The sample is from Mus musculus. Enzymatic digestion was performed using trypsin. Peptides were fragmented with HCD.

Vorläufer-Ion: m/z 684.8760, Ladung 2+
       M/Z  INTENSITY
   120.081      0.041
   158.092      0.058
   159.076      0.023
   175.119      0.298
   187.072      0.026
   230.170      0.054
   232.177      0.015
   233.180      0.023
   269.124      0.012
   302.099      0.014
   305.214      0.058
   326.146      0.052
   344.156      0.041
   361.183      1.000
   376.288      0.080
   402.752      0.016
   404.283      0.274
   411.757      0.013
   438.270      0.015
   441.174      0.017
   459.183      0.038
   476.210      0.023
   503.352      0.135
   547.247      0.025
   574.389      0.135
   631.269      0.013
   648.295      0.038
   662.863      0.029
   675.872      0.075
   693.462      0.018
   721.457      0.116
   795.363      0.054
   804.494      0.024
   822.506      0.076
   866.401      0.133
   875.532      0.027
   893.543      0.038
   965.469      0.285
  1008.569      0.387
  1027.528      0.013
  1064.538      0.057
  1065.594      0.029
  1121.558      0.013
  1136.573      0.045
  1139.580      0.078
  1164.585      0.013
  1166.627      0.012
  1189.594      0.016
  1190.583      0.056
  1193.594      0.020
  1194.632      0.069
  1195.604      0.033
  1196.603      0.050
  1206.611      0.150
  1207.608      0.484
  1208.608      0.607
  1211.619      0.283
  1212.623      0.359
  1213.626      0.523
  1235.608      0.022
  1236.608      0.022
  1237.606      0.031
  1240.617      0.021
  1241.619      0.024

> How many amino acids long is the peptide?
Number of residues: 10.

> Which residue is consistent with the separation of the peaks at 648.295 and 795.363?
The residue matching the gap of 147.068 is phenylalanine (F), residue mass 147.068.

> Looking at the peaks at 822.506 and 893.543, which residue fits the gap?
Delta = 71.037; match: alanine (A) (residue mass 71.037).

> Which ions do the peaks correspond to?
[(175.119, "y1+ +R"), (361.183, "y3+ +GE"), (476.210, "y4+ +D"), (547.247, "y5+ +A"), (648.295, "y6+ +T"), (795.363, "y7+ +F"), (866.401, "y8+ +A"), (965.469, "y9+ +V"), (404.283, "b1+ +(+304.21)-V"), (503.352, "b2+ +V"), (574.389, "b3+ +A"), (721.457, "b4+ +F"), (822.506, "b5+ +T"), (893.543, "b6+ +A"), (1008.569, "b7+ +D"), (1065.594, "b8+ +G"), (1194.632, "b9+ +E"), (158.092, "y1-NH3+"), (344.156, "y3-NH3+"), (459.183, "y4-NH3+"), (631.269, "y6-NH3+"), (804.494, "b5-H2O+"), (875.532, "b6-H2O+"), (376.288, "a1+"), (693.462, "a4+"), (675.872, "precursor-H2O++"), (159.076, "internal AD-CO"), (187.072, "internal AD"), (302.099, "internal DGE"), (120.081, "imm F"), (305.214, "cleaved tag")]

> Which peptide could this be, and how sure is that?
  (+304.21)-VVAFTADGER | very strong, 99%

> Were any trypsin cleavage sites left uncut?
No.